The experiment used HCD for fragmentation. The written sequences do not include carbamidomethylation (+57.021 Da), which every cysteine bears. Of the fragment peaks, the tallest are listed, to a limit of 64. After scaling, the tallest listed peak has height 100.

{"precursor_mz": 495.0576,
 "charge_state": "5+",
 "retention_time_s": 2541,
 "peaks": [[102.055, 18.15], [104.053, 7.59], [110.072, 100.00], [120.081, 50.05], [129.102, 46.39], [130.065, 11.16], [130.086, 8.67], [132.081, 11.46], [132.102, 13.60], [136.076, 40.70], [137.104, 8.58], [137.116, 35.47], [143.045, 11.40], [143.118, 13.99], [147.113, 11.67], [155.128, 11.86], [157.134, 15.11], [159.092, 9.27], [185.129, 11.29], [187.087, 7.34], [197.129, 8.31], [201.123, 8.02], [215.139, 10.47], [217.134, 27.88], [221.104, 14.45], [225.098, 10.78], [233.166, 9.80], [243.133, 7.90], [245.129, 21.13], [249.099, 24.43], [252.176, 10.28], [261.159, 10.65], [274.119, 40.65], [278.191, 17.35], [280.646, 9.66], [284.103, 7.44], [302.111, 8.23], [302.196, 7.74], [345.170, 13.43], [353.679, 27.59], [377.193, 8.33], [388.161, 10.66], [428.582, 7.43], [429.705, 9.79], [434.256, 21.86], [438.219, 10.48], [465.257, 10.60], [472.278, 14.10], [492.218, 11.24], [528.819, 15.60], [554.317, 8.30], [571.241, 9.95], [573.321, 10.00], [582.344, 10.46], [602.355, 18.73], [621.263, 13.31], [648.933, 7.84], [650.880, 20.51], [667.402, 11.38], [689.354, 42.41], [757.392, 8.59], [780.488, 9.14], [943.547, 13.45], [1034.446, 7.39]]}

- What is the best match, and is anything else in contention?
  #1 (-17.03)-QHKDELNADHPFIYIIRHNK, 99%

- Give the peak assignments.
  y1 147.11, y2 261.16, y4 554.32, y5 667.40, y6 780.49, y7 943.55, y7(2+) 472.28, y8(2+) 528.82, y9(2+) 602.36, y10(2+) 650.88, y10(3+) 434.26, b2 249.10, b3 377.19, b4 492.22, b5 621.26, b9 1034.45, y1-18 129.10, y1-17 130.09, a2 221.10, int. EL-28 215.14, int. PF-28 217.13, int. EL 243.13, int. PF 245.13, Imm-E 102.06, Imm-H 110.07, Imm-F 120.08, Imm-Y 136.08

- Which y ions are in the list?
  y1, y2, y4, y5, y6, y7, y8, y9 and y10.

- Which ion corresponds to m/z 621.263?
  Identity of m/z 621.263: b5 - the first 5 residues (QHKDE), charge 1+.

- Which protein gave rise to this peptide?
  Serpin B5 (SERPINB5, P36952), residues 343 to 362.

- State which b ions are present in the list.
  b2, b3, b4, b5 and b9.